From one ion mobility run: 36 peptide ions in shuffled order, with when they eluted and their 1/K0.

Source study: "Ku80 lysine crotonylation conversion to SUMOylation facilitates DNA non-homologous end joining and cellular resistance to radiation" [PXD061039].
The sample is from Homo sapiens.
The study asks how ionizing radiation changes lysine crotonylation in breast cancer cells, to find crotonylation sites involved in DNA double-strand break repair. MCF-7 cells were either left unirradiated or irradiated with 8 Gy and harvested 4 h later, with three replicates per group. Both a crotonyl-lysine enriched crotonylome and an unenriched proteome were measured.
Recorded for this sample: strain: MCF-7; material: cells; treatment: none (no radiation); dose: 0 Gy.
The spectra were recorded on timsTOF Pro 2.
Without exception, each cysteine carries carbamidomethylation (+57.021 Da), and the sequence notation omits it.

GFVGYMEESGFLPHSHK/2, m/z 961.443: 42.9 min, 1/K0 1.232
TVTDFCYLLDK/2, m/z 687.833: 53.6 min, 1/K0 0.986
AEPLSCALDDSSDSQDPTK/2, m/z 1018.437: 28.8 min, 1/K0 1.183
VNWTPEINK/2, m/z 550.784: 26.1 min, 1/K0 0.871
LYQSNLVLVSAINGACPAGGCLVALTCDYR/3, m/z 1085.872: 80.5 min, 1/K0 1.113
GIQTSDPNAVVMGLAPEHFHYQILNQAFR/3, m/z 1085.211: 70.1 min, 1/K0 1.092
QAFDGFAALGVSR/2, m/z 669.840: 52.0 min, 1/K0 0.975
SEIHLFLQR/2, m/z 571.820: 30.9 min, 1/K0 0.929
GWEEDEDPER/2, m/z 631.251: 12.6 min, 1/K0 0.908
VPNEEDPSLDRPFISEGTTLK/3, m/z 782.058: 42.6 min, 1/K0 0.962
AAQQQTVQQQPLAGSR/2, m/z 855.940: 8.7 min, 1/K0 1.075
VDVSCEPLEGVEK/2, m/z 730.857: 29.4 min, 1/K0 1.003
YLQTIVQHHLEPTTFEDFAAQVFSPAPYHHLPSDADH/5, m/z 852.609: 73.5 min, 1/K0 1.031
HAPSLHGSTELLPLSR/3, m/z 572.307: 27.7 min, 1/K0 0.881
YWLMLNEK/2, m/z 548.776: 47.1 min, 1/K0 0.902
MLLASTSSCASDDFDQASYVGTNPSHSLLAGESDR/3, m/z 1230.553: 57.1 min, 1/K0 1.123
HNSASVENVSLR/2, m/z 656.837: 8.8 min, 1/K0 0.968
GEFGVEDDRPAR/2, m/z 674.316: 10.0 min, 1/K0 0.966
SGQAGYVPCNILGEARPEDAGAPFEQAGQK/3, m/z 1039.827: 52.0 min, 1/K0 1.048
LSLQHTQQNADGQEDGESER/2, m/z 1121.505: 7.7 min, 1/K0 1.183
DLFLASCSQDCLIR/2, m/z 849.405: 59.0 min, 1/K0 1.089
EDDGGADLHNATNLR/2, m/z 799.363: 13.4 min, 1/K0 1.057
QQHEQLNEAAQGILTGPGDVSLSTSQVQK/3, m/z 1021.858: 47.2 min, 1/K0 1.058
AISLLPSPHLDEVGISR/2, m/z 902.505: 56.4 min, 1/K0 1.133
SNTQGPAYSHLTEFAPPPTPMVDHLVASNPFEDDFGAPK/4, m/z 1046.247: 77.0 min, 1/K0 1.017
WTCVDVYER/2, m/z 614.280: 26.5 min, 1/K0 0.928
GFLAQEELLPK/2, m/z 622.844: 48.8 min, 1/K0 0.950
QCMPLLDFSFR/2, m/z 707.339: 73.0 min, 1/K0 0.999
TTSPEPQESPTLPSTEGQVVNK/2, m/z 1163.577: 28.6 min, 1/K0 1.279
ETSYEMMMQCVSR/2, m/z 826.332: 41.3 min, 1/K0 1.052
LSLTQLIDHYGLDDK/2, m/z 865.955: 67.1 min, 1/K0 1.175
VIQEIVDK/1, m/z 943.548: 14.4 min, 1/K0 1.125
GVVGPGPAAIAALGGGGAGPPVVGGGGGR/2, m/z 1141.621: 60.7 min, 1/K0 1.302
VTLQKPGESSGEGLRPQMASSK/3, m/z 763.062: 15.4 min, 1/K0 0.999
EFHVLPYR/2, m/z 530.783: 25.7 min, 1/K0 0.893
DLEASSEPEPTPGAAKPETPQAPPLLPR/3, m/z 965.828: 46.0 min, 1/K0 1.014